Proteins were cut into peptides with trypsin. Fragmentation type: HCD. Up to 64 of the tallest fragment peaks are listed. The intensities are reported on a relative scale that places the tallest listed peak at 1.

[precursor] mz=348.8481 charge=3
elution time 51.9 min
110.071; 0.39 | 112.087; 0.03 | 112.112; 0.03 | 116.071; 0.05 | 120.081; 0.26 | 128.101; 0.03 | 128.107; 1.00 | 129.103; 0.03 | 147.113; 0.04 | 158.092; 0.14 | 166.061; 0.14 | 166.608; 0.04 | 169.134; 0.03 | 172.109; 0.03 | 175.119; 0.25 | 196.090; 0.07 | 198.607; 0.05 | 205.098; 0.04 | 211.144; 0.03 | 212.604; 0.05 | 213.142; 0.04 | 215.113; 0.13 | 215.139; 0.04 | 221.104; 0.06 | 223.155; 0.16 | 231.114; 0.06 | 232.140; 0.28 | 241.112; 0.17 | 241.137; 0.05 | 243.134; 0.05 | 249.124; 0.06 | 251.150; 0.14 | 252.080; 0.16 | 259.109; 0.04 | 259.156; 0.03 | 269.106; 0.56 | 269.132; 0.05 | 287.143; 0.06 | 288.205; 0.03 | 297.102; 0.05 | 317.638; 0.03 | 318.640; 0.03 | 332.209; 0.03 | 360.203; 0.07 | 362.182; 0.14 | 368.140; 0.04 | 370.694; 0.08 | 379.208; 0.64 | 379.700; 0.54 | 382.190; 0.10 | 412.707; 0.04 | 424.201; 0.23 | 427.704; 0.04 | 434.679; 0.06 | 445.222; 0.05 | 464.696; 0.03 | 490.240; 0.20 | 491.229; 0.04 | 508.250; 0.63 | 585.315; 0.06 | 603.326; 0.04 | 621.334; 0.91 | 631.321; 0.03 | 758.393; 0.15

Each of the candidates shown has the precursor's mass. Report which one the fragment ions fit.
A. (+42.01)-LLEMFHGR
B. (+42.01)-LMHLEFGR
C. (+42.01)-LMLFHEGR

Choice B, (+42.01)-LMHLEFGR.

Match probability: 99%
Fragment matches:
a1	128.11
y5	621.33
y3	379.21
y4	508.25
int MH	269.11
y6 2+	379.70
imm(H)	110.07
y2	232.14
imm(F)	120.08
y1	175.12
b3	424.20
y4-H2O	490.24
int MH-CO	241.11
int HL-CO	223.16
y6	758.39
y1-NH3	158.09
y3-NH3	362.18
int HL	251.15
y2-NH3	215.11
int MHL	382.19
y6-H2O 2+	370.69
b2	287.14
b3 2+	212.60
int LE	243.13
y7 2+	445.22
b2-H2O	269.13
y4-NH3	491.23
int LE-CO	215.14
y5-H2O	603.33
int FG	205.10
imm(R-NH3)	112.09